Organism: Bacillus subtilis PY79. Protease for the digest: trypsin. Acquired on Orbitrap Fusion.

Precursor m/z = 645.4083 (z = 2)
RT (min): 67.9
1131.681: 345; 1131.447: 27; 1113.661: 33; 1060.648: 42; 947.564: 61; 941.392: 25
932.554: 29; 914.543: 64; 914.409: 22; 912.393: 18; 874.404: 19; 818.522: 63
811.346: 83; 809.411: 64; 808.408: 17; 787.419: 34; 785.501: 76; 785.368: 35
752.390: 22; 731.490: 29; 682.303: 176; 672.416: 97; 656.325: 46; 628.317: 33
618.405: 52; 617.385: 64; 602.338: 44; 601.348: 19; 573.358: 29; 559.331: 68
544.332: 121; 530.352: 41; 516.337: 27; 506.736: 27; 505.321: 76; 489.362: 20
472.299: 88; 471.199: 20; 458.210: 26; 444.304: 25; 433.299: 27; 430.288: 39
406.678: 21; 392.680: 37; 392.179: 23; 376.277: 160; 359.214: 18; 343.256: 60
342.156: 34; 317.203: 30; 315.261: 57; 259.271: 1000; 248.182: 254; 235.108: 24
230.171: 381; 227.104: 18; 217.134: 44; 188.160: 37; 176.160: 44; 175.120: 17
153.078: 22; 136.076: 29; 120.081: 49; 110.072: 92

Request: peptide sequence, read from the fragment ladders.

The precursor at m/z 645.4083, charge 2+, has a neutral mass of 1288.802 Da.

y ions in order from the C-terminus, measured from water plus a proton (19.018):
y1 376.277: +357.259 = K(+229.16)
y2 505.321: +129.044 = E
y3 618.405: +113.084 = L/I
y4 731.490: +113.085 = L/I
y5 818.522: +87.032 = S
y6 947.564: +129.042 = E
Gap between the last y ion and the whole peptide (MH+): 342.25 = L/I with the terminal +229.16

Series: b; read from: N-terminus; start: a proton (1.007):
b1 343.256: +342.249 = L/I with the terminal +229.16
b2 472.299: +129.043 = E
b3 559.331: +87.032 = S
b4 672.416: +113.085 = L/I
b5 785.501: +113.085 = L/I
b6 914.543: +129.042 = E
Remaining mass between the last b ion and MH+ - H2O: 357.26 = K(+229.16)

For the matched peptide, (tmt)-LESLIEK(tmt), the calculated mass is 1288.801 Da. Telling L from I takes more than these masses.

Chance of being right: 90%
Could also be: (tmt)-LESIIEK(tmt) (confidence 5%)
Fragment annotation (top candidate):
376.28: y1
505.32: y2
618.41: y3
731.49: y4
818.52: y5
947.56: y6
343.26: b1
472.30: b2
559.33: b3
672.42: b4
785.50: b5
914.54: b6
315.26: a1
444.30: a2
230.17: cleaved tag